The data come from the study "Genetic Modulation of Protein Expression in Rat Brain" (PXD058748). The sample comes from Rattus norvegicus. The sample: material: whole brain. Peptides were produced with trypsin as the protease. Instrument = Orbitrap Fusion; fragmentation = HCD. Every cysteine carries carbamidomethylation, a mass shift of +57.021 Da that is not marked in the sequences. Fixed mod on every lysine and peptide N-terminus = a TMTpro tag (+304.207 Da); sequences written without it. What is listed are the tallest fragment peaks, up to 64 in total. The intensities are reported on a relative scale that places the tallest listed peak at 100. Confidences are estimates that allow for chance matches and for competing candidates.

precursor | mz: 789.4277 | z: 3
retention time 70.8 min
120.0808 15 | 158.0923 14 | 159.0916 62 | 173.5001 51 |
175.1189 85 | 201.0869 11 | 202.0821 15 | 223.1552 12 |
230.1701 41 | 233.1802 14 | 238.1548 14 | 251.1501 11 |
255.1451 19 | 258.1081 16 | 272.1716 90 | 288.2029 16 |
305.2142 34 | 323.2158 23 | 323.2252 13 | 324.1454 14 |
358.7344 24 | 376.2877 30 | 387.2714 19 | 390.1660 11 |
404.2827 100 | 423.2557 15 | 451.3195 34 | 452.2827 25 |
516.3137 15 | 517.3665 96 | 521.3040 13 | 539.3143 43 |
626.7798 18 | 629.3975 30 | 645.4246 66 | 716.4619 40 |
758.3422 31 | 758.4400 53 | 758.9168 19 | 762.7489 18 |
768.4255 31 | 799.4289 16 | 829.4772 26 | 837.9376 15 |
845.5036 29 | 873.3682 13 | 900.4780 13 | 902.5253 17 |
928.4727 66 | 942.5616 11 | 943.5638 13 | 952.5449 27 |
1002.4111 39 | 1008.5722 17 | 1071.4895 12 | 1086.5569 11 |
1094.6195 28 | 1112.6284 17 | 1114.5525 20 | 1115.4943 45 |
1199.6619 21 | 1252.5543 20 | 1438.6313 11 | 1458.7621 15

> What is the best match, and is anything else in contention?
VIQAEGSNSSM(ox)LAEIEVLR
Conf.: fairly confident
Other contenders: none

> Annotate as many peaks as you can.
404.2827 -> b1, 517.3665 -> b2, 175.1189 -> y1, 645.4246 -> b3, 758.4400 -> y6, 716.4619 -> b4, 305.2142 -> whole tag, 376.2877 -> a1, 629.3975 -> y5, 845.5036 -> b5, 829.4772 -> y7, 1199.6619 -> y11-CH4SO, 387.2714 -> y3, 902.5253 -> b6, 1112.6284 -> y10-CH4SO, 258.1081 -> int(AEG), 288.2029 -> y2, 516.3137 -> y4, 158.0923 -> y1-NH3, 943.5638 -> y8 iso1, 942.5616 -> y8
Looks chimeric with: FSPYEWHLEDNNEEPR/3 at m/z 789.37, with 272.1716 -> y2, 539.3143 -> b2, 758.3422 -> y6, 799.4289 -> b4, 873.3682 -> y7, 928.4727 -> b5, 1002.4111 -> y8, 1114.5525 -> b6, 1115.4943 -> y9, 1252.5543 -> y10, 1438.6313 -> y11